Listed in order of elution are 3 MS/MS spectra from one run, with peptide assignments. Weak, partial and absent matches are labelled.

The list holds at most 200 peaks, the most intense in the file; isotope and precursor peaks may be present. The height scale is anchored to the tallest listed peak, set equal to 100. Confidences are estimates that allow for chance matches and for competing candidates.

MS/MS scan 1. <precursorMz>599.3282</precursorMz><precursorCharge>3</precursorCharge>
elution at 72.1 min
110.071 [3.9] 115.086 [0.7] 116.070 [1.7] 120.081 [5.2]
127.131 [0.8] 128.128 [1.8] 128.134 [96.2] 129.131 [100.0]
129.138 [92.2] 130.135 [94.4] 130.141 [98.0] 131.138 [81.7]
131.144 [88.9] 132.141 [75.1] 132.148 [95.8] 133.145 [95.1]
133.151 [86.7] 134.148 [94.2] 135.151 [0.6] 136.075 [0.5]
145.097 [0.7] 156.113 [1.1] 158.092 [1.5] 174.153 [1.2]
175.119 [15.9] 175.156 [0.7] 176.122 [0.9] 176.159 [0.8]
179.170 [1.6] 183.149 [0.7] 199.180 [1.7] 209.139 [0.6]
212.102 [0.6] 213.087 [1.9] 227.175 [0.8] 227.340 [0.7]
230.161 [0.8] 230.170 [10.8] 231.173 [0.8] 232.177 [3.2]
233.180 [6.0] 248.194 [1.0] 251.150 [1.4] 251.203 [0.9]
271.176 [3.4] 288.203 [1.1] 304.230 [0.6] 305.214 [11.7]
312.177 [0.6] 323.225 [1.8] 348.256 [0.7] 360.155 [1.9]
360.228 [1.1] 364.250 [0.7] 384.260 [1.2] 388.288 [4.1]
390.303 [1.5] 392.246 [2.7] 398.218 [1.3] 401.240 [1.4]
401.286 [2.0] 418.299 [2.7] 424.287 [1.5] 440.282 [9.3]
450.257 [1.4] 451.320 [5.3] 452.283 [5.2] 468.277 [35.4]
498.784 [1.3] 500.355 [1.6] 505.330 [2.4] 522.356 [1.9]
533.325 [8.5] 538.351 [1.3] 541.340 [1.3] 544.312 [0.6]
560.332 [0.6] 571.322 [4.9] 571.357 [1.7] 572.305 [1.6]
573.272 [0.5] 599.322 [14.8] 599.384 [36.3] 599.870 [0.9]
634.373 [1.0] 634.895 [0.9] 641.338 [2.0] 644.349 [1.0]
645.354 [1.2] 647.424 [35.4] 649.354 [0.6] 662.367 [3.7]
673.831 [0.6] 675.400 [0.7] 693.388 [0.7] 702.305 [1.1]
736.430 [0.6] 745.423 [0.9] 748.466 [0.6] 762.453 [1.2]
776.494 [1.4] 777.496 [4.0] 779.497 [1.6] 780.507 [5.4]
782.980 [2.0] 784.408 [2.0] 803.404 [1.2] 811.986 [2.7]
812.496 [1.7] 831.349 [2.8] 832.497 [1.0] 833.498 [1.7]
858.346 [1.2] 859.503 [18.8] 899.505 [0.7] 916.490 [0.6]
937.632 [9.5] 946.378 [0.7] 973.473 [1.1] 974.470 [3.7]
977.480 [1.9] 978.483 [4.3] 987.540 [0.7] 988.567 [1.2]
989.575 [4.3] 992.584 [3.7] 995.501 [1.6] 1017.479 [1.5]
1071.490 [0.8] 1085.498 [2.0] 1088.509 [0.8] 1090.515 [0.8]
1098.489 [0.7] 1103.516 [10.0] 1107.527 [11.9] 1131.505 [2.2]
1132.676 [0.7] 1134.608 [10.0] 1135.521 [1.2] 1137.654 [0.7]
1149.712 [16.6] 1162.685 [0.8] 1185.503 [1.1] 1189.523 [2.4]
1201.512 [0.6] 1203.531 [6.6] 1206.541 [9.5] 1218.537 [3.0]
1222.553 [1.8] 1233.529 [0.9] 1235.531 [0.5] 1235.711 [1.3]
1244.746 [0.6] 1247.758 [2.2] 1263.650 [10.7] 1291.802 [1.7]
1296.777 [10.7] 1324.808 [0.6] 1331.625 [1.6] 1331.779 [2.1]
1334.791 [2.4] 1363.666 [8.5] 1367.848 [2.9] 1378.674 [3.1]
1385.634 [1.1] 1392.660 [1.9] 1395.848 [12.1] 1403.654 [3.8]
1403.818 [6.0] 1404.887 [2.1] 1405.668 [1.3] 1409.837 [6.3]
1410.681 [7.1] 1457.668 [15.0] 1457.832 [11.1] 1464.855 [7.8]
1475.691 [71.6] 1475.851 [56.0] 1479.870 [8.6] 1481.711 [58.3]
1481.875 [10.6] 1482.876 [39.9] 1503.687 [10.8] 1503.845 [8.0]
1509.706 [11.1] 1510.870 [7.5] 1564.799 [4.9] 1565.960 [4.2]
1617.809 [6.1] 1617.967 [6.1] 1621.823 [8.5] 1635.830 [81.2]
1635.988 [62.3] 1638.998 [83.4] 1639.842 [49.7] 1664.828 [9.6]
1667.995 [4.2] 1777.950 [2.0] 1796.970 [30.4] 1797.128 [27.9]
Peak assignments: no assignments
Plausible peptides: no peptide assigned

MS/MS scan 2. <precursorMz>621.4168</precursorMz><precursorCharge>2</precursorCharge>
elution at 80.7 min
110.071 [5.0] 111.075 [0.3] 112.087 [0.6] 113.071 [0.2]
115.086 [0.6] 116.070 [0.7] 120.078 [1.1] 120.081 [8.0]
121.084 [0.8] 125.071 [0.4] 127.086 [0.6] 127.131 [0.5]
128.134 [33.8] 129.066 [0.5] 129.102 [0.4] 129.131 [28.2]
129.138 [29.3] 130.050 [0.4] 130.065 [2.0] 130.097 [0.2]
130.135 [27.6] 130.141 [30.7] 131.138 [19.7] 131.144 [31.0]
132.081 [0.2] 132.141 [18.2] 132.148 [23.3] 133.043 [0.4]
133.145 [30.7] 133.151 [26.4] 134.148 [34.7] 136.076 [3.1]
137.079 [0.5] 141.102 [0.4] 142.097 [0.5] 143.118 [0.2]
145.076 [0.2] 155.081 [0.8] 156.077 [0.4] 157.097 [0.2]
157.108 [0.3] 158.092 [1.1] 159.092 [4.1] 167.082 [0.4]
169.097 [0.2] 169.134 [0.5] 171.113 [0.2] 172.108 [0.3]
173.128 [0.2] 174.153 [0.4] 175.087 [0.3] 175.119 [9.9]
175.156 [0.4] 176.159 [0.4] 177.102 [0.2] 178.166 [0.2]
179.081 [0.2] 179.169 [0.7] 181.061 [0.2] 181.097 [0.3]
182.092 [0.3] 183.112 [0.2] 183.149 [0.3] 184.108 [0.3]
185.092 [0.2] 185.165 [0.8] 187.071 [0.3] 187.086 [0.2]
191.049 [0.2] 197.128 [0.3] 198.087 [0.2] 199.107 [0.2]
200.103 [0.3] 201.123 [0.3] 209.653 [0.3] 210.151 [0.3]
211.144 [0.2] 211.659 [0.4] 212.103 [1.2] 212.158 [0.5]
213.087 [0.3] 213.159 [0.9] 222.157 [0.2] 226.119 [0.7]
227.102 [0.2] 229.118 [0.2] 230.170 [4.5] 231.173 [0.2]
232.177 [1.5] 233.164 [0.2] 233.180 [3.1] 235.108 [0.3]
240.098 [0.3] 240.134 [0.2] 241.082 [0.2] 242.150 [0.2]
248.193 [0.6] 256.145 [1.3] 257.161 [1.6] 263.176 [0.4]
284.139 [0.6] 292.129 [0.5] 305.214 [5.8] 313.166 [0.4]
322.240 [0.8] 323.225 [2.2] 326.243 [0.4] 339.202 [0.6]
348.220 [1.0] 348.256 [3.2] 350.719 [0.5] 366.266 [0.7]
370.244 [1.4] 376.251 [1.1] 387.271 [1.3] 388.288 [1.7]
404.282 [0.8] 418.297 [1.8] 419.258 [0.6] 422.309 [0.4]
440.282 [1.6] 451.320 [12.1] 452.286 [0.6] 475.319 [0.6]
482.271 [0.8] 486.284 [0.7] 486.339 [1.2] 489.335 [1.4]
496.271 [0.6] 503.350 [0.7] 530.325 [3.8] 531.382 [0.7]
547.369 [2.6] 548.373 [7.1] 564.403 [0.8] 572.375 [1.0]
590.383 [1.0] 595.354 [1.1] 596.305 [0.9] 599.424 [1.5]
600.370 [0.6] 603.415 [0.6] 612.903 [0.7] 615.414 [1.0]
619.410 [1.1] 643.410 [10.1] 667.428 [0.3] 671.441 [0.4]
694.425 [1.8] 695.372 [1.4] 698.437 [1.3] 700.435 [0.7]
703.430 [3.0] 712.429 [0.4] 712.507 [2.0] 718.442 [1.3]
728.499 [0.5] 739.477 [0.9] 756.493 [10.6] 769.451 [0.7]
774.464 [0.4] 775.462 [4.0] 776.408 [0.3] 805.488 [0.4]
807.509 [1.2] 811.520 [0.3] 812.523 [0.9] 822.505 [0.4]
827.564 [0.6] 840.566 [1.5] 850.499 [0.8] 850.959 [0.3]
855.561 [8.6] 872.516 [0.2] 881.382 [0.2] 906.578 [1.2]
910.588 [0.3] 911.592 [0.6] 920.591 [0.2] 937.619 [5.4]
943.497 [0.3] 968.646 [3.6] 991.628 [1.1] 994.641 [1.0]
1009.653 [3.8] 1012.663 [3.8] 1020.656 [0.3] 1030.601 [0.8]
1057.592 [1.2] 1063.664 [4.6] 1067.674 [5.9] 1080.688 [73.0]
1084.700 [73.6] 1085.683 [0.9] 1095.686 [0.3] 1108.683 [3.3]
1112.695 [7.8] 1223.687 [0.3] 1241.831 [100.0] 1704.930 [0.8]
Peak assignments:
175.119 y1
387.271 y3
486.339 y4
599.424 y5
712.507 y6
840.566 y7
530.325 b2
643.410 b3
756.493 b4
855.561 b5
968.646 b6
157.108 y1-H2O
158.092 y1-NH3
257.161 y2-NH3
370.244 y3-NH3
615.414 a3
728.499 a4
827.564 a5
612.903 prec-NH3^2
1241.831 prec
112.087 imm R-NH3
305.214 intact tag
127.131 reporter
128.134 reporter
129.131 reporter
129.138 reporter
130.135 reporter
130.141 reporter
131.138 reporter
131.144 reporter
132.141 reporter
132.148 reporter
133.145 reporter
133.151 reporter
134.148 reporter
Plausible peptides:
1. [TMTpro]-PQLLVLVR (90%)

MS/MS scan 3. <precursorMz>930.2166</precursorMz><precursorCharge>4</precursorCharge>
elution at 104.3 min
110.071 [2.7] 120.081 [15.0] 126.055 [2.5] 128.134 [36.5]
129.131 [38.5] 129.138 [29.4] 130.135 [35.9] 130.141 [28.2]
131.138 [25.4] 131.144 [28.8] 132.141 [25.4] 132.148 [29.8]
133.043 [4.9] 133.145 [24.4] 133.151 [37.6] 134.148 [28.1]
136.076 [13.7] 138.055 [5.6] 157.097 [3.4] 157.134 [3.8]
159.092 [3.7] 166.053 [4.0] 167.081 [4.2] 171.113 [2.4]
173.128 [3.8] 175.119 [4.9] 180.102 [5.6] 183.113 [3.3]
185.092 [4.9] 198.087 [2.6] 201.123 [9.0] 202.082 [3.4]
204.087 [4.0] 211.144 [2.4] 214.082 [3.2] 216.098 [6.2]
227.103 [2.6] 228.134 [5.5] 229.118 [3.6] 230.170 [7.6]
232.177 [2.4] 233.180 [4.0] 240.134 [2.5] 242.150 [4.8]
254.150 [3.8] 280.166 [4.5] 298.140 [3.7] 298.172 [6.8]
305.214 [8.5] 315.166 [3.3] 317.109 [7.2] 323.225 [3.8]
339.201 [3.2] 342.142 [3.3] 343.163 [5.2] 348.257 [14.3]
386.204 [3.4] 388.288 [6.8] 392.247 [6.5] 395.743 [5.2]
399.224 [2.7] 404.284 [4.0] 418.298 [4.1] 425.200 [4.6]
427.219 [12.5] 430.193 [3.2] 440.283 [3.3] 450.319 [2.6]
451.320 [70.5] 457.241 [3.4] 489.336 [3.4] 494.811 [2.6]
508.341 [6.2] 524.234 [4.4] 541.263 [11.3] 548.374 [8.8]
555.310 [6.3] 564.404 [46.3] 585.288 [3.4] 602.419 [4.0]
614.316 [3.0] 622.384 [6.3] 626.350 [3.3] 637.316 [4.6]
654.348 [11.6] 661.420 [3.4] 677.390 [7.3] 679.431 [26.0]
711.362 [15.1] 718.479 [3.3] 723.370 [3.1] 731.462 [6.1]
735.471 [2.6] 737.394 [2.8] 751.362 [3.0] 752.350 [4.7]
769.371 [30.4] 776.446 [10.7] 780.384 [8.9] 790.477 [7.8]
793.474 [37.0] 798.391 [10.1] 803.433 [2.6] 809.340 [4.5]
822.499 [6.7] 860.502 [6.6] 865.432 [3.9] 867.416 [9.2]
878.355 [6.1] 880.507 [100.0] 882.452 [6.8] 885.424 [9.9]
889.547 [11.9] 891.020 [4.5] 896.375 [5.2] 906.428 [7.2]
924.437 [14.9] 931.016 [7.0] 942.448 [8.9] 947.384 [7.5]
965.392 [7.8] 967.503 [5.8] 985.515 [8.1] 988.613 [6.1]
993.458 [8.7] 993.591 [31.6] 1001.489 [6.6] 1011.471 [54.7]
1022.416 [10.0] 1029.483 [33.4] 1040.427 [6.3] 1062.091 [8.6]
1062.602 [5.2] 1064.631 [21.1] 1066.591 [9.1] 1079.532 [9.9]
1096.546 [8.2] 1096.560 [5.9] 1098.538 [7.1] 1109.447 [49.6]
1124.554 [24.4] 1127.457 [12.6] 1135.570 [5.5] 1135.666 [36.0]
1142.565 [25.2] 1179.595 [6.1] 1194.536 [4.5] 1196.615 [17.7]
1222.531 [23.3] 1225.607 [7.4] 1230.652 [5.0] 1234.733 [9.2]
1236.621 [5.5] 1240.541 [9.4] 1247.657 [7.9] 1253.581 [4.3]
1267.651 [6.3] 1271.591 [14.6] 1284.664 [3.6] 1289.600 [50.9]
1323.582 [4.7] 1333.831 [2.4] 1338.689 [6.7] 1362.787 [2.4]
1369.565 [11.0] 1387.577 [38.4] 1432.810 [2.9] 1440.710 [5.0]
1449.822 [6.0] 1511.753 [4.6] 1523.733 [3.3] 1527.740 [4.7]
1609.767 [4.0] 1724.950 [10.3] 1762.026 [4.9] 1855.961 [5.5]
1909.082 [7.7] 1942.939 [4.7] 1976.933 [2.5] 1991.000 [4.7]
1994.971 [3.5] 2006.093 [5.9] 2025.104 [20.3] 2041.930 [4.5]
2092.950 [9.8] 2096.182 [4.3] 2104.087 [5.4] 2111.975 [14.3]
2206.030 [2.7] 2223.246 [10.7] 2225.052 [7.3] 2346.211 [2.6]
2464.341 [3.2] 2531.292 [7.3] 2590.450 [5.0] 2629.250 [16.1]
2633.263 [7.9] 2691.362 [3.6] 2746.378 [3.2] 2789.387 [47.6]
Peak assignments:
451.320 y1
564.404 y2
679.431 y3
793.474 y4
880.507 y5
993.591 y6
1064.631 y7
1135.666 y8
1234.733 y9
1362.787 y10
1449.822 y11
392.247 b1
555.310 b2
809.340 b4
896.375 b5
1040.427 b7
1127.457 b8
1240.541 b9
1387.577 b10
661.420 y3-H2O
776.446 y4-NH3
1432.810 y11-NH3
1230.652 y20-H2O^2
711.362 b4-H3PO4
798.391 b5-H3PO4
878.355 b5-H2O
885.424 b6-H3PO4
965.392 b6-H2O
942.448 b7-H3PO4
1022.416 b7-H2O
1029.483 b8-H3PO4
1109.447 b8-H2O
1142.565 b9-H3PO4
1222.531 b9-H2O
1289.600 b10-H3PO4
1323.582 b10-CH4SO
1369.565 b10-H2O
1942.939 b16-H3PO4
157.097 int PS-CO
167.081 int PS-H2O
171.113 int VA
173.128 int SL-CO
183.113 int SL-H2O
185.092 int PS
198.087 int SQ-H2O
201.123 int SL
202.082 int SN
216.098 int SQ
228.134 int NL
229.118 int LD
242.150 int VAA
315.166 int SQV
317.109 int SND
343.163 int NLD
386.204 int SQVA
427.219 int PSLE
430.193 int ISND
541.263 int PSLEN
654.348 int PSLENL
136.076 imm Y
305.214 intact tag
128.134 reporter
129.131 reporter
129.138 reporter
130.135 reporter
130.141 reporter
131.138 reporter
131.144 reporter
132.141 reporter
132.148 reporter
133.145 reporter
133.151 reporter
134.148 reporter
Plausible peptides:
1. [TMTpro]-SYS[Phospho]SSSGSLM[Oxidation]PSLENLDLSQVAAISNDLK[TMTpro] (75%)
2. [TMTpro]-SYSS[Phospho]SSGSLM[Oxidation]PSLENLDLSQVAAISNDLK[TMTpro] (15%)
The peaks do not settle the modification site.

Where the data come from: The sample comes from Rattus norvegicus. Sample details: material: hippocampus; time: aged (70 weeks old at start); tmt mix: ethanol gavage and water gavage rats; fraction: 23. Cleavage enzyme: trypsin. Spectra were acquired on Q Exactive HF.